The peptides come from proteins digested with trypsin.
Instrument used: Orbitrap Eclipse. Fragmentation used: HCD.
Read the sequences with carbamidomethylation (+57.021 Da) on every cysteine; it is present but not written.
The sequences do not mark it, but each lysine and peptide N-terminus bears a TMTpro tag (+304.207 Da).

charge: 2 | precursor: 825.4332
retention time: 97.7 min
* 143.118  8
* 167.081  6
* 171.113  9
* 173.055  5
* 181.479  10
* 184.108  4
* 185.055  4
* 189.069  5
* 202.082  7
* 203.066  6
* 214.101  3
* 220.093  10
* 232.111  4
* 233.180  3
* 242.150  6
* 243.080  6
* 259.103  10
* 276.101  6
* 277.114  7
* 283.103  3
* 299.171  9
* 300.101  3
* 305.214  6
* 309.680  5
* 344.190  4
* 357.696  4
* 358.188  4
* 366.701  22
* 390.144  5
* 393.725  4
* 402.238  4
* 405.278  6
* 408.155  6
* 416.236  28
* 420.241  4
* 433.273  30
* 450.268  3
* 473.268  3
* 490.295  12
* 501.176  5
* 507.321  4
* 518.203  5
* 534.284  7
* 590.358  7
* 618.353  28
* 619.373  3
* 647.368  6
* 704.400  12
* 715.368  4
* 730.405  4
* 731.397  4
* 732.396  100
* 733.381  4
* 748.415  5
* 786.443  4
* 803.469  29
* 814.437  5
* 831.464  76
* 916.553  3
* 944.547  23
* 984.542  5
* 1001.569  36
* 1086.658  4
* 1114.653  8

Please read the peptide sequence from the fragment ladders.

The precursor at m/z 825.4332, charge 2+, has a neutral mass of 1648.852 Da.

y ions read from the C-terminal end; the starting point is water plus a proton (19.018):
y2 220.093: +201.075 = tentatively N + S, order unknown
y3 277.114: +57.021 = G
y4 408.155: +131.041 = M
Remainder from the last y ion to MH+: 1241.70 = an open gap

b series read N-terminus first; origin at a proton (1.007):
b1 433.273: +432.266 = Q with the terminal +304.21
b2 490.295: +57.022 = G
b3 618.353: +128.058 = Q
b4 732.396: +114.043 = N
b5 831.464: +99.068 = V
b6 944.547: +113.083 = L/I
b7 1001.569: +57.022 = G
b8 1114.653: +113.084 = L/I

Joining the ladders at b 1114.653 and y 408.155: 128.06 = Q

That gives QGQNVLGLQMG(201.075 Da); these steps do not settle the rest. L stands for leucine or isoleucine, which have the same mass.

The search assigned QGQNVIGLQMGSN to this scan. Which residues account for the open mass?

The gap of 201.075 is SN, calculated 201.075.
Total: 1648.853 Da calculated, 1648.852 Da from the precursor.

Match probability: 99%
Assignments:
143.12	internal-IG-CO
171.11	internal-IG
189.07	internal-MG
202.08	y2-H2O
203.07	y2-NH3
220.09	y2
242.15	internal-LQ
259.10	y3-H2O
276.10	internal-MGS
277.11	y3
299.17	internal-GLQ
305.21	cleaved tag
390.14	y4-H2O
405.28	a1
408.16	y4
433.27	b1
473.27	b2-NH3
490.30	b2
518.20	y5-H2O
590.36	a3
618.35	b3
704.40	a4
715.37	b4-NH3
732.40	b4
803.47	a5
814.44	b5-NH3
831.46	b5
916.55	a6
944.55	b6
984.54	b7-NH3
1001.57	b7
1086.66	a8
1114.65	b8